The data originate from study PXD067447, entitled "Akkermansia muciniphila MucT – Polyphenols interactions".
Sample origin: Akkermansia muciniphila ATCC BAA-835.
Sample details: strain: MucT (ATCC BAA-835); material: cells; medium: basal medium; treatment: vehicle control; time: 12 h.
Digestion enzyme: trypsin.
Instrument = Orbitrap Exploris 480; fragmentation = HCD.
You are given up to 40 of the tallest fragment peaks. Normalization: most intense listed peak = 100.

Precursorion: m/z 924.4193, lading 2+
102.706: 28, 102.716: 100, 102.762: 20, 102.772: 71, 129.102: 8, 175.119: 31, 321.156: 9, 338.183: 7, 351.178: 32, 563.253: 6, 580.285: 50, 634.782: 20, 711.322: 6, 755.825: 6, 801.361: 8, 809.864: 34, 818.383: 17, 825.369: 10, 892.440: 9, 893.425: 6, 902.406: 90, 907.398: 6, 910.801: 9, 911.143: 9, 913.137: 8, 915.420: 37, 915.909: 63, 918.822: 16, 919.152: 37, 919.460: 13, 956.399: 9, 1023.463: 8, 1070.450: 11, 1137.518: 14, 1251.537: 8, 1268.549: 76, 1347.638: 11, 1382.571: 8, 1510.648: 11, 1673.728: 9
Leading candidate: (pyro)-QTPGGRPTNMNMNQYR
Posterior probability: 0.99
Elemental formula: C75H118N26O25S2
Monoisotopic mass: 1846.8203 Da
Bond coverage: 10 of 15
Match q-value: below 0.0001
Protein: PA14 domain-containing protein (Amuc_1246, B2URI6)
Position in protein: 159-174
Order taken from the database: Q1-T2, P3-R6, P7-T8
Assignments:
* 175.119 = y1
* 321.156 = y2-NH3
* 338.183 = y2
* 563.253 = b6-NH3
* 580.285 = b6
* 634.782 = b12^2
* 711.322 = y5
* 755.825 = b14^2
* 809.864 = y14-NH3^2
* 818.383 = y14^2
* 825.369 = y6
* 892.440 = b9
* 915.420 = p-H2O^2
* 915.909 = p-NH3^2
* 956.399 = y7
* 1023.463 = b10
* 1070.450 = y8
* 1137.518 = b11
* 1251.537 = b12-NH3
* 1268.549 = b12
* 1382.571 = b13
* 1510.648 = b14
* 1673.728 = b15